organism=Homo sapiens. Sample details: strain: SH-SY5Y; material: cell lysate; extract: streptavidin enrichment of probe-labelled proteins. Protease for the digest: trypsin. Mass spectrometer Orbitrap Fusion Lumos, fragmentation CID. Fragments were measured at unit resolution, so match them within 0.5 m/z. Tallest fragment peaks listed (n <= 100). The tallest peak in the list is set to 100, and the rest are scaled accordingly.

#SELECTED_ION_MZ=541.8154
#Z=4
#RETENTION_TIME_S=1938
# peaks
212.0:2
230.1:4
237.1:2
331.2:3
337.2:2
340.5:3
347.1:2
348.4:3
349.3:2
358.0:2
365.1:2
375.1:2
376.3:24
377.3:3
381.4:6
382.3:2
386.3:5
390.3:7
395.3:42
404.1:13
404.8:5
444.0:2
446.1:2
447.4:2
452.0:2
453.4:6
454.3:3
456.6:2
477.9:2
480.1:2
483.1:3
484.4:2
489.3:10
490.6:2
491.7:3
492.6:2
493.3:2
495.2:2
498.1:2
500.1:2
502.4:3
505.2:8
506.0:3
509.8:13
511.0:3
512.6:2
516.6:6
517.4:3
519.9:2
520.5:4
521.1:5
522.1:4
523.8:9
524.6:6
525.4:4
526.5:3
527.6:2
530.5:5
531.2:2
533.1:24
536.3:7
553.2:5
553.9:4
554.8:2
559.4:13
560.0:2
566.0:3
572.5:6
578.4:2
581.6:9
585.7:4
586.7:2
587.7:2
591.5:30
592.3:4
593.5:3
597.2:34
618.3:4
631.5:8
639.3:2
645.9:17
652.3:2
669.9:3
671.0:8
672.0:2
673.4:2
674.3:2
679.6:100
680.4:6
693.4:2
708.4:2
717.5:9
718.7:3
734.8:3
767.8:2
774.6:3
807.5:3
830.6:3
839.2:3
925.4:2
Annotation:
230.1 b3
376.3 y1
377.3 y1 M+1
395.3 b6-H2O++
404.1 b6++
489.3 y2
559.4 b14+++
581.6 y8++
597.2 b15+++
645.9 y13+++
679.6 y10++
717.5 b12++
807.5 b6
830.6 y5
Hits:
1) GATYGK[TMT6plex]PVHHGVNQLK[TMT6plex] - very strong
Modifications: a TMT 6/10/11-plex tag on K6 and a TMT 6/10/11-plex tag on K16; Chemical formula: C92[13C]8H160N26[15N]2O25; Precursor mass error: +0.3 ppm; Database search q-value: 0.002; Neutral mass: 2163.232 Da; Stretches of unproven order: G1-T3, Y4-K6, P7-V8, H9-G11, N13-Q14